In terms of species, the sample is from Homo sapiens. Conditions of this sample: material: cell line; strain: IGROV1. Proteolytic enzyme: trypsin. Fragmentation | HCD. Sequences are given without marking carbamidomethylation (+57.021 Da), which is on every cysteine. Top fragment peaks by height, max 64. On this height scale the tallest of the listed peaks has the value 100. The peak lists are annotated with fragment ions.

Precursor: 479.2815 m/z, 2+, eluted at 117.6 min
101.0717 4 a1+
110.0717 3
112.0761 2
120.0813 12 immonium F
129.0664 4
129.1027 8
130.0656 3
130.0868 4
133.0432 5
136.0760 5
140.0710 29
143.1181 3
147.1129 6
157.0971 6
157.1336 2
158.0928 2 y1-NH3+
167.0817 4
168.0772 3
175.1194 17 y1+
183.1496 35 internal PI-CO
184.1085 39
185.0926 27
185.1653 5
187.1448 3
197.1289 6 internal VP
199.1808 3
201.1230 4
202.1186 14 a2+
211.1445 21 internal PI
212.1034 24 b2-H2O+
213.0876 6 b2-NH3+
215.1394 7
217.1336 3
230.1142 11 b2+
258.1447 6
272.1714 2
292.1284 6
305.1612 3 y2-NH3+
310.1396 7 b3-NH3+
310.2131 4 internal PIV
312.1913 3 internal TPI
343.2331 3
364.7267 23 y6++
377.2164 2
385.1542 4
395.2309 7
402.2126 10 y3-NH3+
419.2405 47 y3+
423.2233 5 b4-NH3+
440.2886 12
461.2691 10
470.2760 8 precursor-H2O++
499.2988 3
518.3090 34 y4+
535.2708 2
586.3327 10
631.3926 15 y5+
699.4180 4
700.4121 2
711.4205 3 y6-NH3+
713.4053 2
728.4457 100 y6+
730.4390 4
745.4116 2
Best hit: QTPIVPFR, 99%
Modifications: none
Molecular formula: C45H72N12O11
Theoretical neutral mass: 956.5444 Da
Error: +4.3 ppm
Taxon: Homo sapiens
Precursor neutral mass: 956.548 Da